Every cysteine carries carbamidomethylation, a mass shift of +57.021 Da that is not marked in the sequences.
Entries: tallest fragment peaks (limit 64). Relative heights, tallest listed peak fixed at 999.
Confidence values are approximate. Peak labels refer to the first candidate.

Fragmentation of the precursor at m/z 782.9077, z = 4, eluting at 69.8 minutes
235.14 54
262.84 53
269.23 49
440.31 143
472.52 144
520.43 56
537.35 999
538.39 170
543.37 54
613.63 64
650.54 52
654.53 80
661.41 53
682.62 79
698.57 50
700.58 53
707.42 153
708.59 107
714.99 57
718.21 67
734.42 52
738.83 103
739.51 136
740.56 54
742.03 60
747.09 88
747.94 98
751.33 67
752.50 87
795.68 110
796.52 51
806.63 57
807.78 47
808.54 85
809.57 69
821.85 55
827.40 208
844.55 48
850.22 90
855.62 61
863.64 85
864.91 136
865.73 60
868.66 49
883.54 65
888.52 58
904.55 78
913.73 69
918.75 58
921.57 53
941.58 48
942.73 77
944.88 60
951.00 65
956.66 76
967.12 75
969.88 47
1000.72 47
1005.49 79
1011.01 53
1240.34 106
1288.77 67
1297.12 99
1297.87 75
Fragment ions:
537.35  y5
827.40  b22 3+ or b14 2+
538.39  y5 iso1
707.42  y7
440.31  y4
864.91  b23 3+
795.68  y15 2+
1240.34  b22 2+
738.83  y14 2+
1297.12  b23 2+
808.54  y8
904.55  y9-NH3
883.54  b15 2+
235.14  a2
921.57  y9
650.54  y6
734.42  b6
269.23  y5 2+
ID: VYEGERPLTKDNHLLGTFDLTGIPPAPR plus a sodium ion in place of a proton (+21.982 Da), site not determined (confidence 0.90)

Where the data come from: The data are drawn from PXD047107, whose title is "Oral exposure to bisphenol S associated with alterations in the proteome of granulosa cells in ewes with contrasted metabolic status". The sample is from Ovis aries. Cleavage enzyme: trypsin. Mass spectrometer used: LTQ Orbitrap Velos. Expect fragment mass errors of up to 0.5 m/z.